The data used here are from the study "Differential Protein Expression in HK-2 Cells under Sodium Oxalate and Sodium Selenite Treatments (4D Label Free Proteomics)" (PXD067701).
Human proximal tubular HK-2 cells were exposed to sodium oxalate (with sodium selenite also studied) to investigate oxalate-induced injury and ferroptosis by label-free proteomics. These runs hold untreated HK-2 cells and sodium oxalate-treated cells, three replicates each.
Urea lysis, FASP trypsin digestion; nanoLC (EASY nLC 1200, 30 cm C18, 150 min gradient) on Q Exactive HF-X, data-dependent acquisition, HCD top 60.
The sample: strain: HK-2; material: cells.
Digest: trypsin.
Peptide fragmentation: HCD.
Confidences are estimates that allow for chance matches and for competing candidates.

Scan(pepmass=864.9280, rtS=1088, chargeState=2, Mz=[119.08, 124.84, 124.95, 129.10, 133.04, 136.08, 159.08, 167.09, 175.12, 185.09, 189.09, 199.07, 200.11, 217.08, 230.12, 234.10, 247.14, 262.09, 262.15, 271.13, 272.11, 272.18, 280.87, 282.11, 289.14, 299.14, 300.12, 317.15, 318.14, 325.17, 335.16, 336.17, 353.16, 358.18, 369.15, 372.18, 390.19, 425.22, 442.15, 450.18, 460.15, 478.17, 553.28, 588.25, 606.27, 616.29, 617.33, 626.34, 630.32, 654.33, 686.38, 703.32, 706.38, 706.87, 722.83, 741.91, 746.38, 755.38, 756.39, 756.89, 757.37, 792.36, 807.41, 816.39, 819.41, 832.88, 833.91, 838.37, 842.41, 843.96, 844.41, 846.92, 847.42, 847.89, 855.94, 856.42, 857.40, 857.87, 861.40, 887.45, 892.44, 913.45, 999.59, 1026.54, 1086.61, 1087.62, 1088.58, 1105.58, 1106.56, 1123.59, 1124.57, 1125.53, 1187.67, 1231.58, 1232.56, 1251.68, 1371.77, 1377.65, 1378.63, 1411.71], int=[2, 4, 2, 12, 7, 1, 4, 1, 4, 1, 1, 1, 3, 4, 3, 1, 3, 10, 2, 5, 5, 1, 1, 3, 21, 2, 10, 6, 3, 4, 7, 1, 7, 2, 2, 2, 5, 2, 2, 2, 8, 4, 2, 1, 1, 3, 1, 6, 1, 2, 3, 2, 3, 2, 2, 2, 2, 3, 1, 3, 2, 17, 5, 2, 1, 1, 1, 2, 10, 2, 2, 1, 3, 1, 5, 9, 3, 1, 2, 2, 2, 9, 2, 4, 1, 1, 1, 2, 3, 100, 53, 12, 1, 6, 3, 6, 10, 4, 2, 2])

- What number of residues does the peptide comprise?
  Residue count: 15.

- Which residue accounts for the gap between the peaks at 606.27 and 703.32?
  Gap 97.05: proline (P), residue mass 97.05.

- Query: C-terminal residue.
  R, that is, arginine.

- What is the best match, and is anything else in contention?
  DTTC(cam)KPLASTTQYSR (prob. 99%)

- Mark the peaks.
  - y1, 175.12
- y2, 262.15
- y3, 425.22
- y4, 553.28
- y5, 654.33
- y6, 755.38
- y7, 842.41
- y8, 913.45
- y9, 1026.54
- y10, 1123.59
- y11, 1251.68
- y11 2+, 626.34
- y12, 1411.71
- y13 2+, 756.89
- y14 2+, 807.41
- b2, 217.08
- b3, 318.14
- b4, 478.17
- b5, 606.27
- b6, 703.32
- b8, 887.45
- y10-H2O, 1105.58
- y10-NH3, 1106.56
- y11-H2O 2+, 617.33
- b2-H2O, 199.07
- b3-H2O, 300.12
- b4-H2O, 460.15
- b5-H2O, 588.25
- a2, 189.09
- precursor-NH3 2+, 856.42
- int(AS), 159.08
- int(TQ), 230.12
- int(TC(cam)-CO), 234.10
- int(TC(cam)), 262.09
- int(C(cam)K), 289.14
- int(TC(cam)K), 390.19
- imm(C(cam)), 133.04
- imm(Y), 136.08